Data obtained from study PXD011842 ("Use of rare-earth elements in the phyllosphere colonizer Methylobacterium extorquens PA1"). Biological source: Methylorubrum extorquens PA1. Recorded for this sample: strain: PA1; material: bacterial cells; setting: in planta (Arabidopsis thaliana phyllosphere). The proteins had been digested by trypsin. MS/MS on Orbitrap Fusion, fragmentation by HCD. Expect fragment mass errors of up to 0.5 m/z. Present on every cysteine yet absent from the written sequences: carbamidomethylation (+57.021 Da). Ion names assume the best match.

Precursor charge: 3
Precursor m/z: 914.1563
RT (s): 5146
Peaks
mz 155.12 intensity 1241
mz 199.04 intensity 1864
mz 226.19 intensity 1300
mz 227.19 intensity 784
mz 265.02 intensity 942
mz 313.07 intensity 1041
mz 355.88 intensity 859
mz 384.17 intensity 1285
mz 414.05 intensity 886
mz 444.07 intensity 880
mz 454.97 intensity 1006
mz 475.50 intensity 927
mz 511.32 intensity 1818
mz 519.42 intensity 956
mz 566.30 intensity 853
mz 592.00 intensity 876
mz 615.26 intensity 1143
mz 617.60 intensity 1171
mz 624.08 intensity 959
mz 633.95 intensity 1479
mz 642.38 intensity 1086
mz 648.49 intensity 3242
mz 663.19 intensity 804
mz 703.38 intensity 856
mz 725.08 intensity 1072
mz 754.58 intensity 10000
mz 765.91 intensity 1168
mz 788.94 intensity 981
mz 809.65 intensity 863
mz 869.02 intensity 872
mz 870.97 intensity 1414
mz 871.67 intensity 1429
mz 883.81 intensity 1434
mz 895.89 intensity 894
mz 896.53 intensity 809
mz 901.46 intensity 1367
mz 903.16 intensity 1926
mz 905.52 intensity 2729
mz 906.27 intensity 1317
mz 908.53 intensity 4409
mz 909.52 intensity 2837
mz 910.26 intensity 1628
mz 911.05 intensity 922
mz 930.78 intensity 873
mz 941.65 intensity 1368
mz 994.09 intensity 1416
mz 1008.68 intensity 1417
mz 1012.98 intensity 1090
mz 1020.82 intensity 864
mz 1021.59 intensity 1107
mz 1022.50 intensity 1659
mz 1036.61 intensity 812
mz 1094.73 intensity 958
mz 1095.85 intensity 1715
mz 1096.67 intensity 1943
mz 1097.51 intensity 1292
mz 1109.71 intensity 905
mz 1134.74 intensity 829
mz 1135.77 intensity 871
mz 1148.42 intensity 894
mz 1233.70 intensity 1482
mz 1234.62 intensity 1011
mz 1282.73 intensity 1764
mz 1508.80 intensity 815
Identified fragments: [(454.97, "b9^2"), (511.32, "b10^2"), (617.60, "b12^2"), (754.58, "y15^2"), (941.65, "y9"), (1021.59, "b10"), (1134.74, "b11"), (1233.70, "b12"), (1234.62, "b12+i"), (1282.73, "y12")]
Putative peptide: TLHGEVAAELLVPGAPDEAPALTEALR (fairly confident, 90%)
Molecular formula: C121H198N32O40
Calculated monoisotopic mass: 2739.4443 Da
Mass error: +1.0 ppm
Intensity explained: 24%
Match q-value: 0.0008
From protein: Phosphoserine phosphatase (TK0001_3148, A0A2N9ARG1)
Position in protein: 36-62
Measured neutral mass: 2739.447 Da
Order not fixed by the main ion series: T1-E9, P13-A15, P16-E18, A19-R27